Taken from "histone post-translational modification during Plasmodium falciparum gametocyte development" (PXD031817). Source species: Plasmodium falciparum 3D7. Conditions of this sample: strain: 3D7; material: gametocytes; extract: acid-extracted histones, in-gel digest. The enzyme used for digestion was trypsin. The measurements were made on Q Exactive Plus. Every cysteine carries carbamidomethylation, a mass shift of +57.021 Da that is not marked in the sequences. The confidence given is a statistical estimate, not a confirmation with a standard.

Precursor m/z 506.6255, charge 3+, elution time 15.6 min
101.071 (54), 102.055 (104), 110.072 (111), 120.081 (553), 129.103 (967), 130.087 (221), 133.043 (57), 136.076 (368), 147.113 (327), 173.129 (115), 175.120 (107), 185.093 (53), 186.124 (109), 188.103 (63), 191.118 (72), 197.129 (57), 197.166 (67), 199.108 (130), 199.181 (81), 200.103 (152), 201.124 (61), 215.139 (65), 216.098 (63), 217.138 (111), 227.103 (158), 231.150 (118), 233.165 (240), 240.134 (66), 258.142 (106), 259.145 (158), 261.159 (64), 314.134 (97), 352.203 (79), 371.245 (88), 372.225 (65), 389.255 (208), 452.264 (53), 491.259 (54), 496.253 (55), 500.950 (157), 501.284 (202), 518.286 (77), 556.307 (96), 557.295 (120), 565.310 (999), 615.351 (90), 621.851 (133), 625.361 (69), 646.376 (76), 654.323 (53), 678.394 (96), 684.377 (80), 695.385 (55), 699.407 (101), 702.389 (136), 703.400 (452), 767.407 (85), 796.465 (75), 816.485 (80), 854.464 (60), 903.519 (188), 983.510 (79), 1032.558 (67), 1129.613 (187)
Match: KFIPESIGKEIEK [very strong, 99%]
Modifications: none; Molecular formula: C70H116N16O21; Calculated monoisotopic mass: 1516.8501 Da; Explained intensity: 74%; Bond coverage: 11 of 12; Protein match: Small ribosomal subunit protein eS1 (RPS3A, O97313); Position in protein: 187-199; Protein's organism: Plasmodium falciparum; Measured neutral mass: 1516.855 Da; Order not shown by the fragments: F2-I3
Identified fragments: 565.310 b10++, 129.103 y1-H2O+, 120.081 immonium F, 703.400 y6+, 147.113 y1+, 233.165 FI-CO internal, 130.087 y1-NH3+, 389.255 b3+, 501.284 p-NH3+++ isotope, 903.519 y8+, 1129.613 b10+, 227.103 PE internal, 259.145 b2-NH3+, 500.950 p-NH3+++, 702.389 b6+, 621.851 b11++, 199.108 PE-CO internal, 173.129 SI-CO internal, 186.124 b3-H2O++, 258.142 y2-H2O+, 102.055 immonium E, 314.134 PES internal, 556.307 b10-H2O++, 615.351 b5+, 371.245 b3-H2O+, 684.377 b6-H2O+, 816.485 y7+, 352.203 y6++, 518.286 y4+, 646.376 y5+, 1032.558 y9+, 372.225 b3-NH3+, 261.159 FI internal, 201.124 SI internal, 854.464 b8-H2O+, 695.385 y12++, 452.264 y8++